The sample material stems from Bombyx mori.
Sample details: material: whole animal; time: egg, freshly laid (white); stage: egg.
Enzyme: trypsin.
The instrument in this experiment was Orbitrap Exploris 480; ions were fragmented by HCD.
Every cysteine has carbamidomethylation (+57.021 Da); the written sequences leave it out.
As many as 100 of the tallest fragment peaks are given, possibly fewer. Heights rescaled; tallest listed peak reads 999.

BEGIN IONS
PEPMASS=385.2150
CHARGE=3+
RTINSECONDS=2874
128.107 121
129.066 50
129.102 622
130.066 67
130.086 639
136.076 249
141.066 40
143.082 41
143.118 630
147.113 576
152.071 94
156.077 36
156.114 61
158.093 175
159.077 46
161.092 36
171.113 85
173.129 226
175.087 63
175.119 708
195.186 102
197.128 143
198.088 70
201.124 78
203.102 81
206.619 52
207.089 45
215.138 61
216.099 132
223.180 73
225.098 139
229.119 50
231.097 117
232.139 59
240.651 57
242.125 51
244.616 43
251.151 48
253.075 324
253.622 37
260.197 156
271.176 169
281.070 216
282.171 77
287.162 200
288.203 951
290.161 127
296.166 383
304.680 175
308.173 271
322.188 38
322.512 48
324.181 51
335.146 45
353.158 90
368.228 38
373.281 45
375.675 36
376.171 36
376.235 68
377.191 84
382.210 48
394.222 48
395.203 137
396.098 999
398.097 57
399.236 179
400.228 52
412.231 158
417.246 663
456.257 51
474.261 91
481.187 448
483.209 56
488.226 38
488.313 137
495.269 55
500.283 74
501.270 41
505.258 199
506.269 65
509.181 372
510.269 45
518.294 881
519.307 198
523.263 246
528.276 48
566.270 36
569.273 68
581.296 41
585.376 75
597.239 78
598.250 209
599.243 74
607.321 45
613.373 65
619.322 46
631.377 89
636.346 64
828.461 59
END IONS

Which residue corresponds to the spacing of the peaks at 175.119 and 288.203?
Difference 113.084, in line with leucine or isoleucine (L/I) (residue mass 113.084).

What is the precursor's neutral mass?
1152.623 Da. Working: subtract the proton mass 1.00728 from the m/z, then multiply by 3.

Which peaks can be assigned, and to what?
y1 +R at 175.119, y2 +I at 288.203, y3 +E at 417.246, y4 +T at 518.294, y5 +L at 631.377, b2 +GL at 171.113, b3 +H at 308.173, b4 +S at 395.203, b5 +Q at 523.263, b6 +L at 636.346, y1-17 at 158.093, y2-17 at 271.176, y3-18 at 399.236, y4-18 at 500.283, y4-17 at 501.270, y5-18 at 613.373, y7-18 at 828.461, b3-18 at 290.161, b4-18 at 377.191, b5-17(2+) at 253.622, b6-17 at 619.322, a2 at 143.118, a5 at 495.269, internal HSQ-18 at 335.146, internal HSQ at 353.158

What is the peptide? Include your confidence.
GLHSQLTEIR
How sure: 0.99